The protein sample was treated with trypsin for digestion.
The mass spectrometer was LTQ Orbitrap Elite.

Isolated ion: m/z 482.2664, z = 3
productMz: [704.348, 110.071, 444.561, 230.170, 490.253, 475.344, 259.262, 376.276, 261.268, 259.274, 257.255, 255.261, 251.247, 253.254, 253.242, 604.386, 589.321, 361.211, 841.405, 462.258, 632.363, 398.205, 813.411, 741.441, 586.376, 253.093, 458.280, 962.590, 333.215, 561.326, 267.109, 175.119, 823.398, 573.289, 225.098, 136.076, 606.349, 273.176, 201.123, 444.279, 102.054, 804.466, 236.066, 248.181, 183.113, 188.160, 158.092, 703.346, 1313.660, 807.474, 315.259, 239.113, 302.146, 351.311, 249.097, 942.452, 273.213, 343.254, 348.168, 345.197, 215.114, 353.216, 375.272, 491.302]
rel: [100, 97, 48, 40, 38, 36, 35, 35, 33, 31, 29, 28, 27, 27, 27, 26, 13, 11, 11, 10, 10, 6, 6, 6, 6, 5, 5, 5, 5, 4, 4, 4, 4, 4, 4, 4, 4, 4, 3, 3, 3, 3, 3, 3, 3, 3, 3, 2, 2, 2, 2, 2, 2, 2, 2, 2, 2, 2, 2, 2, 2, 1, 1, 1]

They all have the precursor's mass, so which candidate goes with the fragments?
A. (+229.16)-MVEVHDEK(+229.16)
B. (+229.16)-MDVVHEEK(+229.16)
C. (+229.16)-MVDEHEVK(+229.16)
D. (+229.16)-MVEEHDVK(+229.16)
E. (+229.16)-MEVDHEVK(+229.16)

The answer is E, (+229.16)-MEVDHEVK(+229.16). Looking at matched b and y ions, we get 3 for A, 2 for B, 7 for C, 4 for D and 9 for E.

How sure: high, 99%
What each peak is:
102.05 imm E
110.07 imm H
225.10 internal DH-CO
230.17 tag ion
239.11 internal HE-CO
249.10 internal HE-H2O
253.09 internal DH
267.11 internal HE
333.22 a1
361.21 b1
376.28 y1
462.26 a2
475.34 y2
490.25 b2
561.33 a3
586.38 y3-H2O
589.32 b3
604.39 y3
704.35 b4
741.44 y4
813.41 a5
823.40 b5-H2O
841.41 b5